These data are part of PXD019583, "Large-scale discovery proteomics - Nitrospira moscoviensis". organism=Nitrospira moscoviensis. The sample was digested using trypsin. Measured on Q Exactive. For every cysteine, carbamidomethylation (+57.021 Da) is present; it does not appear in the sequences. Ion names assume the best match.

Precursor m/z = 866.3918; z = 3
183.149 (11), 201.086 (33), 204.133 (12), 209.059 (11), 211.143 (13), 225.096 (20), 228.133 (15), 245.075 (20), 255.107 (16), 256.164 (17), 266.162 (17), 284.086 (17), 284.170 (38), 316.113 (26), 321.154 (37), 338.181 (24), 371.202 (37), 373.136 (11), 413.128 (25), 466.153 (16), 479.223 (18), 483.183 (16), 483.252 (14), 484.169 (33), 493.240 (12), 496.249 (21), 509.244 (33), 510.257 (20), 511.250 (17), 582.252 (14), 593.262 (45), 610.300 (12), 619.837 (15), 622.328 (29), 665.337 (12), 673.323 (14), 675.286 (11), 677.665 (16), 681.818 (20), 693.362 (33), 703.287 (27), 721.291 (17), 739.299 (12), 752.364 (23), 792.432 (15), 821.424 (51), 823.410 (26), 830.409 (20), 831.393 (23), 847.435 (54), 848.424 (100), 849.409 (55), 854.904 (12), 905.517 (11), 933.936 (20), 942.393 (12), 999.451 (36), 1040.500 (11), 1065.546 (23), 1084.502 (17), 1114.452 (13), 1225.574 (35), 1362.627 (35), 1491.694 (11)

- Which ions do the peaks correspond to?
  509.244 y(5), 622.328 y(6) +L, 693.362 y(7) +A, 792.432 y(8) +V, 905.517 y(9) +L, 1065.546 y(10) +C, 1225.574 y(11) +C, 1362.627 y(12) +H, 681.818 y(12)++, 854.904 y(15)++ +AFQ, 933.936 y(17)++ +SA, 999.451 y(18)++ +M, 1084.502 y(20)++ +AV, 284.086 b(3)-NH3, 413.128 b(4)-NH3, 483.183 b(5)-H2O, 484.169 b(5)-NH3, 582.252 b(6)-H2O, 942.393 b(10)-H2O, 228.133 int LGG, 316.113 int DEA, 373.136 int GDEA

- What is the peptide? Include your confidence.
  QGDEAVMSAAFQHCCLVALGGYGR [very strong]

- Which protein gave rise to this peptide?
  Bifunctional uridylyltransferase/uridylyl-removing enzyme (glnD, A0A0K2GAR8), residues 63 to 86.